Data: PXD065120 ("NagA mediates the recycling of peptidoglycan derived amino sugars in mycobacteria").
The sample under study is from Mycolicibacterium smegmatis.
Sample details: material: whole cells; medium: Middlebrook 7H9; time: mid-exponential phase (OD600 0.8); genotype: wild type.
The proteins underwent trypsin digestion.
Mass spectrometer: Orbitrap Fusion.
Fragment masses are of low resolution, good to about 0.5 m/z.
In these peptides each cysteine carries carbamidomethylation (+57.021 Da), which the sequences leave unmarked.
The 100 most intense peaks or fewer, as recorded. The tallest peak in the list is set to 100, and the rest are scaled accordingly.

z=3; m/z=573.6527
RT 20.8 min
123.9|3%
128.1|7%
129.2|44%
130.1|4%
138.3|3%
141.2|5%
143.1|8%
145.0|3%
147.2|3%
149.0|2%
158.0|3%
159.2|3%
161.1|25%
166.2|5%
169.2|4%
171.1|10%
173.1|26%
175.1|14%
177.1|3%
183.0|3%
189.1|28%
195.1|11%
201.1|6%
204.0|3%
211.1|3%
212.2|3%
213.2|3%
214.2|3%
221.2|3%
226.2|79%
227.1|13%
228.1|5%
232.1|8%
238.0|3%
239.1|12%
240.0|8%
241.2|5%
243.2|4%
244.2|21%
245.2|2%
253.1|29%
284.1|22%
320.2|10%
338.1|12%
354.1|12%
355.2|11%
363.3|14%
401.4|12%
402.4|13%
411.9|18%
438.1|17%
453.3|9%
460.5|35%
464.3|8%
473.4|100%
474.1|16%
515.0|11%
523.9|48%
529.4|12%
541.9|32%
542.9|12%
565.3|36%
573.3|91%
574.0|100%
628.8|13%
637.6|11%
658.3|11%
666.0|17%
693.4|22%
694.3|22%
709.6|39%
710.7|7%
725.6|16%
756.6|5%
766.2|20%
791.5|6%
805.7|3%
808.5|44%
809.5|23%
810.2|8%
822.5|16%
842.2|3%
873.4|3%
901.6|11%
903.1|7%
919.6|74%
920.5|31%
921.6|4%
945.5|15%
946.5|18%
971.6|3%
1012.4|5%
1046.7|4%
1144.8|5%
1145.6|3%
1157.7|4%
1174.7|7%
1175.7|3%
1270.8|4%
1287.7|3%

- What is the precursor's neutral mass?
  Result 1717.936 Da; calc: (m/z − 1.00728) × 3.

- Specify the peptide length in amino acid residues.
  The peptide is 16 residues long.

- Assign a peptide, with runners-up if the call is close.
  - TSLSGEPKPPPQKQPK 99%

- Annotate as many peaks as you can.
  129.2 y1-H2O, 147.2 y1, 161.1 a2, 171.1 b2-H2O, 189.1 b2, 226.2 y2-H2O, 244.2 y2, 284.1 b3-H2O, 354.1 y3-H2O, 363.3 y6++, 411.9 y7++, 460.5 y8++, 473.4 y13+++, 637.6 y11++, 709.6 y13++, 725.6 y6, 766.2 y14++, 822.5 y7, 919.6 y8, 920.5 y8 iso1, 1144.8 y10, 1145.6 y10 iso1

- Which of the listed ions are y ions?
  y1, y2, y6, y7, y8, y10, y11, y13 and y14.

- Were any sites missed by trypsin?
  The chain stayed uncut after K13, which makes 1.